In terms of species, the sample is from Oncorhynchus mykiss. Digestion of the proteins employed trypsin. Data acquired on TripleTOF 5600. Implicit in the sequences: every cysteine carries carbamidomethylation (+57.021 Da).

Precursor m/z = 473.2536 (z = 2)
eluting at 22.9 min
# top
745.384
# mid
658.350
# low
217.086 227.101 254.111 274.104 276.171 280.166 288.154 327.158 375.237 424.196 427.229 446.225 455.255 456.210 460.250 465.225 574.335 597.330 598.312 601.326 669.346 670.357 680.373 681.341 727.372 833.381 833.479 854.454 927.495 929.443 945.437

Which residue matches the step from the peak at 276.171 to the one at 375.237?
The difference is 99.066, which corresponds to valine (V), residue mass 99.068.

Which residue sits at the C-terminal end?
Arginine (R).

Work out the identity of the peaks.
* 276.17 = y2
* 375.24 = y3
* 601.33 = y5
* 658.35 = y6
* 745.38 = y7
* 288.15 = b3
* 455.26 = y4-NH3
* 727.37 = y7-H2O
* 456.21 = b5-H2O
* 227.10 = int EP
* 274.10 = int SGE

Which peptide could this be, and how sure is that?
1. SLSGEPVTR (high)

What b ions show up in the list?
b3.

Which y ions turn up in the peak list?
y2, y3, y5, y6 and y7.

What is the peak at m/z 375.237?
The ion observed at m/z 375.237 is y3. It represents the last 3 residues (VTR), charge 1+.

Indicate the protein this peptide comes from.
Copine-3 (A0A8C7QYU8), residues 1014 to 1022; number of other genes with the same peptide: 10.